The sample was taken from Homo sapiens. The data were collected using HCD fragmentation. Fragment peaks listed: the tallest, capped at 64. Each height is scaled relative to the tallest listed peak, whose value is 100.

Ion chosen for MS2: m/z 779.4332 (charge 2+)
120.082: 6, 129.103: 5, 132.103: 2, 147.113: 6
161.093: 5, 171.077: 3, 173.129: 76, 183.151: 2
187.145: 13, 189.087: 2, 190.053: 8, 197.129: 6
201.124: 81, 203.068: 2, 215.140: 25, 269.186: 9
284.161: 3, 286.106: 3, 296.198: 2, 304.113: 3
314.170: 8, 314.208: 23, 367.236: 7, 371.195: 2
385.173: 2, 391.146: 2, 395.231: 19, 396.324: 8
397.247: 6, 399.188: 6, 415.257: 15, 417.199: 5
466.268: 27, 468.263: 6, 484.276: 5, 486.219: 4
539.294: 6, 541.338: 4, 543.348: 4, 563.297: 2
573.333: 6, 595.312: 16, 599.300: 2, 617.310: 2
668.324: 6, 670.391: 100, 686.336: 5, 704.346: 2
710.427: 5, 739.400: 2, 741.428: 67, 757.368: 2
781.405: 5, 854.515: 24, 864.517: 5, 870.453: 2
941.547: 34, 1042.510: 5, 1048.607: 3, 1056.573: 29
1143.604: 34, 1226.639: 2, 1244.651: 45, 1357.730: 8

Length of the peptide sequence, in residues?
15 residues long.

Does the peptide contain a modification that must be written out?
None to report.

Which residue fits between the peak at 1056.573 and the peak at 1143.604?
A difference of 87.031 is observed; it matches serine (S), residue mass 87.032.

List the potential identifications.
SIITSDSLAPRVDAI, probability 99%

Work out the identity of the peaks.
| m/z | ion |
|---|---|
| 132.103 | y1 +I |
| 573.333 | y5 |
| 670.391 | y6 +P |
| 741.428 | y7 +A |
| 854.515 | y8 +L |
| 941.547 | y9 +S |
| 1056.573 | y10 +D |
| 1143.604 | y11 +S |
| 1244.651 | y12 +T |
| 1357.730 | y13 +I |
| 201.124 | b2 +SI |
| 314.208 | b3 +I |
| 415.257 | b4 +T |
| 617.310 | b6 +SD |
| 704.346 | b7 +S |
| 563.297 | y11-H2O²⁺ |
| 1226.639 | y12-H2O |
| 296.198 | b3-H2O |
| 397.247 | b4-H2O |
| 484.276 | b5-H2O |
| 599.300 | b6-H2O |
| 686.336 | b7-H2O |
| 870.453 | b9-H2O |
| 173.129 | a2 |
| 161.093 | internal-TS-CO |
| 171.077 | internal-TS-H2O |
| 187.145 | internal-IT-CO |
| 189.087 | internal-TS |
| 197.129 | internal-IT-H2O |
| 203.068 | internal-SD |
| 215.140 | internal-IT |
| 286.106 | internal-TSD-H2O |
| 304.113 | internal-TSD |
| 391.146 | internal-TSDS |
| 417.199 | internal-ITSD |
| 539.294 | internal-PRVDA |

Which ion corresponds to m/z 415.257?
The signal at m/z 415.257 is annotated b4: the first 4 residues (SIIT), charge 1+.

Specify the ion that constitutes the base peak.
The annotation at m/z 670.391 is y6, which stands for the last 6 residues (PRVDAI), charge 1+.